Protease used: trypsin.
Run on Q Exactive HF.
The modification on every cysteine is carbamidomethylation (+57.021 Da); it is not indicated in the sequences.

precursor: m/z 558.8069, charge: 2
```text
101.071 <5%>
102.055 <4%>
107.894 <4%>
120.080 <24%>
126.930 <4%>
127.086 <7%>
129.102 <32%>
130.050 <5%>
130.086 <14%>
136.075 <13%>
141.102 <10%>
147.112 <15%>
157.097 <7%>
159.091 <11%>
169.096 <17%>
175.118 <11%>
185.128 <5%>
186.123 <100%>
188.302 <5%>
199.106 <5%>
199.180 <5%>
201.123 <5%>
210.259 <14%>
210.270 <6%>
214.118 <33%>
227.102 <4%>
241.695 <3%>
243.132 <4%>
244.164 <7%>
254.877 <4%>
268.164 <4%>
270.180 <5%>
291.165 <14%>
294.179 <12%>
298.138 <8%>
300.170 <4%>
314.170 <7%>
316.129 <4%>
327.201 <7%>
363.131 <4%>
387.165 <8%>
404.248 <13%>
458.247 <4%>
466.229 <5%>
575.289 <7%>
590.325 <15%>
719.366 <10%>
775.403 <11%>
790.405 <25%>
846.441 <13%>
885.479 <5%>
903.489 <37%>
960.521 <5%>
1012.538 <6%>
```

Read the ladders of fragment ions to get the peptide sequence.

The precursor is at m/z 558.8069, its charge is 2+, and its neutral mass is 1115.599 Da.

y ions in order from the C-terminus, measured from water plus a proton (19.018):
y1 147.112: +128.094 = K
y3 291.165: +144.053 = tentatively G + S, order unknown
y4 404.248: +113.083 = L/I
y5 590.325: +186.077 = W
y6 719.366: +129.041 = E
y7 790.405: +71.039 = A
y8 903.489: +113.084 = L/I
From the last y ion to the intact peptide (MH+): 213.12 = tentatively G + R, or N + V, order unknown

Take a proton (1.007) as the start and read the b series from the N-terminus:
b2 214.118: +213.111 = tentatively G + R, or N + V, order unknown
b3 327.201: +113.083 = L/I

Partial sequence: [213.111 Da]LAEWL[144.053 Da]K. I and L are not distinguished.

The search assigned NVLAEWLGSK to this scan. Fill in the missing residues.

NV accounts for the 213.111 gap (calc. 213.111).
GS accounts for the 144.053 gap (calc. 144.053).
Calculated mass 1115.598 Da; observed 1115.599 Da.

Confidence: secure, 99%
Annotation: 147.112 -> y1 | 291.165 -> y3 | 404.248 -> y4 | 590.325 -> y5 | 719.366 -> y6 | 790.405 -> y7 | 903.489 -> y8 | 214.118 -> b2 | 327.201 -> b3 | 129.102 -> y1-H2O | 130.086 -> y1-NH3 | 885.479 -> y8-H2O | 186.123 -> a2 | 185.128 -> int LA | 300.170 -> int WL | 314.170 -> int LAE | 316.129 -> int EW | 387.165 -> int AEW | 102.055 -> immonium E | 159.091 -> immonium W